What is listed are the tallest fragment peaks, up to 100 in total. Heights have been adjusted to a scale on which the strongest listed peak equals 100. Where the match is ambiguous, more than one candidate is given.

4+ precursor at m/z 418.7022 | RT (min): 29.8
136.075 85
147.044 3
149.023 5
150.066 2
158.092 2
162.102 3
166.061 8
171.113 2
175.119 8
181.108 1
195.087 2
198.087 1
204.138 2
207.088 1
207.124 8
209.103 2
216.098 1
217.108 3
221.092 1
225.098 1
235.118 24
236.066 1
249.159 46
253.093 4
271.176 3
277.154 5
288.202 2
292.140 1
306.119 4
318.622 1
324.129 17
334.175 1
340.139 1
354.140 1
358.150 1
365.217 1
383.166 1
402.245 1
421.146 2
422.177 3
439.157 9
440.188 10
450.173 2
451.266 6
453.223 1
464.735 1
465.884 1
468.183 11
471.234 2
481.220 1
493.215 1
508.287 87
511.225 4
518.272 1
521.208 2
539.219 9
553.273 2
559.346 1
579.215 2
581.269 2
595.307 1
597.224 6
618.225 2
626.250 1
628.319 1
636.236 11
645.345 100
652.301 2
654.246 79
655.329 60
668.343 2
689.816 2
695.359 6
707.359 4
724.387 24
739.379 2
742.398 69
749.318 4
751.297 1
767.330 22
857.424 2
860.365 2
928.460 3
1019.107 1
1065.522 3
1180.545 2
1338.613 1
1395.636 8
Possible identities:
1. YLGGTDHADPHGYLR 0.99
Elemental formula: C74H106N22O23 | Theoretical neutral mass: 1670.7801 Da | Error: -0.3 ppm | Share of listed intensity explained: 61% | Backbone bonds with an ion: 12 of 14
Peak labels: imm. Y 136.075, y_1-NH3 158.092, LG internal 171.113, y_1 175.119, HA-CO internal 181.108, HG internal 195.087, GGT-H2O internal 198.087, PH-CO internal 207.124, HA internal 209.103, GGT internal 216.098, GY internal 221.092, DH-CO internal 225.098, PH internal 235.118, a_2 249.159, DH internal 253.093, y_2-NH3 271.176, b_2 277.154, y_2 288.202, PHG internal 292.140, DHA internal 324.129, b_3 334.175, TDH internal 354.140, HGY internal 358.150, DHAD internal 439.157, y_3 451.266, y_8^2 464.735, y_13^3 465.884, HGYL internal 471.234, y_4 508.287, y_5-NH3 628.319, y_5 645.345, y_6 742.398, y_7 857.424, y_8 928.460, y_9 1065.522, y_10 1180.545, y_12 1338.613, y_13 1395.636

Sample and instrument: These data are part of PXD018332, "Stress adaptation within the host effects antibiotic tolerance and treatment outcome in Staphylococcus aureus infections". Material from Staphylococcus aureus was analysed. The sample: extract: insoluble protein fraction, trypsin digest. Proteolysis was carried out with trypsin. These spectra were measured on Q Exactive.